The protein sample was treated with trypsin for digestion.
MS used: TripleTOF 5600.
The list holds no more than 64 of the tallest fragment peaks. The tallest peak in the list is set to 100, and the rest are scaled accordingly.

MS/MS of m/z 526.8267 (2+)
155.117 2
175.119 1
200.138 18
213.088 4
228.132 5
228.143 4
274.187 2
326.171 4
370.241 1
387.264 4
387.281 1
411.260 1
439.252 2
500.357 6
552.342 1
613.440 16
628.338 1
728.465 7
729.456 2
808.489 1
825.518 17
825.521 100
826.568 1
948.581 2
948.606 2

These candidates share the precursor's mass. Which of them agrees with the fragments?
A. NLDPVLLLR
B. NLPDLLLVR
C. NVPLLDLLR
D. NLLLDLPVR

B

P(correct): 0.99
Peak assignments: 175.119 = y1; 200.138 = a2; 228.132 = b2; 274.187 = y2; 326.171 = internal-LPD; 370.241 = y3-NH3; 439.252 = internal-LPDL; 500.357 = y4; 552.342 = internal-PDLLL; 613.440 = y5; 728.465 = y6; 808.489 = y7-NH3; 825.518 = y7